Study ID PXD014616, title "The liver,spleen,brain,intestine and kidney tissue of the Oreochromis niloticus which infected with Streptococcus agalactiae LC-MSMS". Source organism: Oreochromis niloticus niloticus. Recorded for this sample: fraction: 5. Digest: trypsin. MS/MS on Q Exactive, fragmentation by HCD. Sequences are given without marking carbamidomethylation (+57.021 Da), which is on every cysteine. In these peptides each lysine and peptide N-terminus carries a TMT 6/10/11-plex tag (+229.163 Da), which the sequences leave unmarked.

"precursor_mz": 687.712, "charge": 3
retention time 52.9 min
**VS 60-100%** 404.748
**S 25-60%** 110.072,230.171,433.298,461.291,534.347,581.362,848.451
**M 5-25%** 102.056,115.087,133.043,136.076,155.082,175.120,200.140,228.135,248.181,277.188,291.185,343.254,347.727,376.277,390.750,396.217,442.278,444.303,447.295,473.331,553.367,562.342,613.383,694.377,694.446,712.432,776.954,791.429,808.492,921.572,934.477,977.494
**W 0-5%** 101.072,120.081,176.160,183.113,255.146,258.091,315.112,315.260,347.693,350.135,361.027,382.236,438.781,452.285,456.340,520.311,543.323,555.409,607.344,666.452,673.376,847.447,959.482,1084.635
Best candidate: ITHLNLYEGPCTGK
Probability: 99%
Calculated monoisotopic mass: 2060.1130 Da; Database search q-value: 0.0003; Residues the ladder does not order: none
Fragment annotation:
mz,ion
102.056,Imm-E
110.072,Imm-H
133.043,Imm-C(cam)
136.076,Imm-Y
155.082,GP internal
200.140,LN-CO internal
228.135,LN internal
230.171,intact tag
258.091,PC internal
291.185,b3++
315.112,GPC internal
315.260,a1+
343.254,b1+
347.693,y4++
347.727,b4++
350.135,YEG internal
376.277,y1+
396.217,y5++
404.748,b5++
433.298,y2+
444.303,b2+
452.285,b6-H2O++
461.291,b6++
534.347,y3+
553.367,a3+
581.362,b3+
607.344,b8++
666.452,a4+
694.377,y4+
694.446,b4+
791.429,y5+
808.492,b5+
848.451,y6+
921.572,b6+
959.482,y7-H2O+
977.494,y7+
1084.635,b7+